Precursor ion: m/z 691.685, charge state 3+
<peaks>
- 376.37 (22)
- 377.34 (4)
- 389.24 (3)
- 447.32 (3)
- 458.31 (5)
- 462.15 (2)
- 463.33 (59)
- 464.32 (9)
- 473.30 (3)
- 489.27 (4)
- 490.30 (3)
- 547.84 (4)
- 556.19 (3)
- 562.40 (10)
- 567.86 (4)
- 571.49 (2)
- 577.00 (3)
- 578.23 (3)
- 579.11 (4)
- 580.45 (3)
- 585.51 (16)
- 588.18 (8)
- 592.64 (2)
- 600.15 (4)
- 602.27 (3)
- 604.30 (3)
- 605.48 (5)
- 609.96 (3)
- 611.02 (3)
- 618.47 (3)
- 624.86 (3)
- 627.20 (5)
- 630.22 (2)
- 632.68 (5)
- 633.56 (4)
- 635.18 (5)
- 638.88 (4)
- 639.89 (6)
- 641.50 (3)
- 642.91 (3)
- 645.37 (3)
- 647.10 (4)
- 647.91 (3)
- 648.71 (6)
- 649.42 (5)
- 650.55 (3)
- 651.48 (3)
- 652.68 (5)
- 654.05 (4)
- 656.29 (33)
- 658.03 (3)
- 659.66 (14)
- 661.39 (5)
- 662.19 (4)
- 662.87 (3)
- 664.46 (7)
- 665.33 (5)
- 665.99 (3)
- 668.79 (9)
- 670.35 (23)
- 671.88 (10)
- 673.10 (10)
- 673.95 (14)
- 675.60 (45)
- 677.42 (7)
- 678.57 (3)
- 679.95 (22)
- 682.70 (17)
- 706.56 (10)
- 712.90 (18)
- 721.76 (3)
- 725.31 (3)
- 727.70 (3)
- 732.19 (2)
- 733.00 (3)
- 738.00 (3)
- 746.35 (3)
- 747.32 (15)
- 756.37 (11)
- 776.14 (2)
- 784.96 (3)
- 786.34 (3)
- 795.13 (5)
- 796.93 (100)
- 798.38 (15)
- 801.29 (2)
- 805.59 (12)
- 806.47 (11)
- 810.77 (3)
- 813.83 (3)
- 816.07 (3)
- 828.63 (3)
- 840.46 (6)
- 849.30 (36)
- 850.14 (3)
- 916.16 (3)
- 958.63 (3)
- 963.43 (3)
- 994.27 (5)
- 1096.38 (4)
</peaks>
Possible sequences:
1) (tmt)-DIPNM(ox)FMDSAGSVSK(tmt) | more likely than not, 80%
2) (tmt)-DIPNMFM(ox)DSAGSVSK(tmt) | less likely, 5%
Source protein: Erlin-2 (ERLIN2, O94905) | Protein's organism: Homo sapiens
Assigned peaks for the first candidate:
376.37 → y1+
377.34 → y1+ 13C
458.31 → b2+
463.33 → y2+
464.32 → y2+ 13C
562.40 → y3+
649.42 → y4+
675.60 → b10-H2O++
706.56 → y5+
712.90 → b11++
747.32 → b12-H2O++
756.37 → b12++
796.93 → b13-H2O++
798.38 → b5-H2O+
849.30 → b14++

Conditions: The material is from Homo sapiens. Conditions of this sample: run type: fraction series; material: hiPSC-derived pancreatic endocrine cells and adult pancreatic islets (mixed in TMT pool); extract: basic pH reversed-phase peptide fraction. The protein sample was treated with trypsin for digestion. The fragmentation method was CID, and the measurements were made on Orbitrap Fusion. MS2 resolution: low (0.5 m/z tolerance).